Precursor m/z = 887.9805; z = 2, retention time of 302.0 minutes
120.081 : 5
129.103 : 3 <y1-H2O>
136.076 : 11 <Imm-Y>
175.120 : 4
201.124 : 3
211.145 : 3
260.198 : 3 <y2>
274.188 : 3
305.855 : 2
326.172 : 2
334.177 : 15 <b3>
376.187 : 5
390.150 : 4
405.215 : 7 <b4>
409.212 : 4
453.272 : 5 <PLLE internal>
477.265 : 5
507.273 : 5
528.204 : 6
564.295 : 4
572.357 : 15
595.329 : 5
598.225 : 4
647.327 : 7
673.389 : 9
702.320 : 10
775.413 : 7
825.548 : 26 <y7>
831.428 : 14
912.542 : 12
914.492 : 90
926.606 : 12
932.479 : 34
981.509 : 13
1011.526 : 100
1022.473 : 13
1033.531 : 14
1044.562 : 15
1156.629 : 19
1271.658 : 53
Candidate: GLYAVDDDTPLLELLK
Probability: 0.90
Runners-up: n/a
Modified residues: none | Formula: C81H131N17O27 | Bond coverage: 4 of 15 | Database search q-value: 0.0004 | Protein match: CBS domain-containing protein (BN1205_009230, V4Z6N8) | Location: 283-298 | Precursor neutral mass: 1773.946 Da | Order not fixed by the main ion series: G1-Y3, V5-T9, P10-L14, L15-K16

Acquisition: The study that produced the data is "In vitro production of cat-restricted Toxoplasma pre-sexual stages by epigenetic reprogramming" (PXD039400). Species in the dataset: Homo sapiens and Toxoplasma gondii RH. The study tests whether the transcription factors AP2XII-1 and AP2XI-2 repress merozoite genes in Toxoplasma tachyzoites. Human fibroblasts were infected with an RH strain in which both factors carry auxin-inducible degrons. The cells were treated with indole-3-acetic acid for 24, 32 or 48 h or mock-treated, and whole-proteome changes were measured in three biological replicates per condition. Recorded for this sample: strain: RH AP2XII-1 mAID / AP2XI-2 mAID; material: infected human foreskin fibroblast cells; genotype: AP2XII-1 and AP2XI-2 conditional double knockdown (auxin-inducible degron); treatment: indole-3-acetic acid (AP2 depletion); time: 48 h; medium: DMEM with 10% fetal bovine serum. Peptides were generated by digestion with trypsin. Instrument: Q Exactive HF.